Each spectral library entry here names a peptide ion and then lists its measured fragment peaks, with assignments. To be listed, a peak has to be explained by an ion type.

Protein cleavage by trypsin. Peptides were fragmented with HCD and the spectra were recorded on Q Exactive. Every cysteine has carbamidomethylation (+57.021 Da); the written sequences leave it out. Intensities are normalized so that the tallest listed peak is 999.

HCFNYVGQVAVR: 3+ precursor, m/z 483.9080
110.072 299 imm(H)
120.081 999 imm(F)
136.076 264 imm(Y)
175.119 145 y1
298.098 56 b2
345.226 72 y3
444.293 83 y4
559.208 147 b4
629.374 335 y6
722.271 179 b5
Est. probability: 99%

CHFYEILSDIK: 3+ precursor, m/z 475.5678
102.055 294 imm(E)
110.072 102 imm(H)
120.081 329 imm(F)
129.102 347 y1-H2O
130.087 227 y1-NH3
136.076 441 imm(Y)
147.113 572 y1
173.128 86 internal LS-CO
199.180 137 internal IL-CO
201.124 348 internal LS
227.175 80 internal IL
229.119 72 internal DI
242.187 76 y2-H2O
260.198 801 y2
288.174 45 y5++
298.097 720 b2
298.139 148 internal LSD-H2O
316.151 326 internal LSD
375.225 135 y3
429.237 122 internal ILSD
445.167 777 b3
462.257 807 y4
575.341 999 y5
580.235 82 a4
608.229 401 b4
688.424 209 y6
709.277 139 a5
737.273 974 b5
850.352 258 b6
Est. probability: 99%

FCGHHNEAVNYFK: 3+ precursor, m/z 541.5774
110.072 153 imm(H)
120.081 999 imm(F)
129.103 111 y1-H2O
130.087 85 y1-NH3
136.076 154 imm(Y)
147.113 122 y1
195.088 43 internal GH
294.182 110 y2
308.108 41 b2
355.118 37 internal CGH
441.669 48 b7++
457.245 51 y3
477.191 66 b8++
526.723 37 b9++
561.274 88 y9++
571.287 64 y4
583.745 65 b10++
658.314 53 y11++
670.358 54 y5
738.330 93 y12++
741.397 55 y6
984.478 64 y8
1121.535 50 y9
1166.472 29 b10
Est. probability: 99%